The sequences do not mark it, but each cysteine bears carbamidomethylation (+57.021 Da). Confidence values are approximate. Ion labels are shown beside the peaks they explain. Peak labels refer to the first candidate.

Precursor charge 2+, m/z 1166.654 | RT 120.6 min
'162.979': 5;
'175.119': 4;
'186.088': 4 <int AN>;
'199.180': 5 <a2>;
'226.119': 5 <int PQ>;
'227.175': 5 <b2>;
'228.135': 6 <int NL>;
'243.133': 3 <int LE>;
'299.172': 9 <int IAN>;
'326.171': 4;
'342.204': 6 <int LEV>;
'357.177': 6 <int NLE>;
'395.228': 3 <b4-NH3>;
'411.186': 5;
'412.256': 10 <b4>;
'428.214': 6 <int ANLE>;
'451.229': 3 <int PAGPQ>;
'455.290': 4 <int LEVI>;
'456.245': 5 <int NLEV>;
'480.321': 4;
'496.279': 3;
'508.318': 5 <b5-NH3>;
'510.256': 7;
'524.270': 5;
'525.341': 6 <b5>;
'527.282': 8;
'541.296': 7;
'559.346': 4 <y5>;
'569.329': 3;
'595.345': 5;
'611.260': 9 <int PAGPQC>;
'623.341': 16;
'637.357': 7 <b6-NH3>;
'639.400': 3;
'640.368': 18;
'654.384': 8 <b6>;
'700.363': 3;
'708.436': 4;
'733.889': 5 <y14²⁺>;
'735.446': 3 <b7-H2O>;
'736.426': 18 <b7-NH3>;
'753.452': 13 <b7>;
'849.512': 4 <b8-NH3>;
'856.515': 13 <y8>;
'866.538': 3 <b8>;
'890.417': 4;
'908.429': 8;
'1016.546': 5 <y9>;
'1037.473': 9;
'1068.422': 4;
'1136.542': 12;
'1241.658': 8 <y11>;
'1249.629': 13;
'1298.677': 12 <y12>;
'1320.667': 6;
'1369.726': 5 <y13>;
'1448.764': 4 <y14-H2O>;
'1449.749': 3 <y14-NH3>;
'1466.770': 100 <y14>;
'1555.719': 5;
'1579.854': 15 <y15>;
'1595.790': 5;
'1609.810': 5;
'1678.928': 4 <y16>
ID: LIANLEVIPAGPQCPTVEVIAK
Estimated confidence: 99%
Formula: C105H178N26O31S; Calculated mass: 2331.2872 Da; Intensity explained: 66%; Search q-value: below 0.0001

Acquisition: Organism(s): Mus musculus. Tissue lysed, protein reduced/alkylated, digested (Trypsin/Lys-C on S-traps or LysN in urea), MCX/C18 cleanup; nanoLC C18 on Q Exactive Plus (top10 DDA) or EvoSep One with Orbitrap Fusion (DIA, 16 m/z windows). Recorded for this sample: genotype: wild type. Digestion of the proteins employed trypsin. Fragmentation was done with HCD.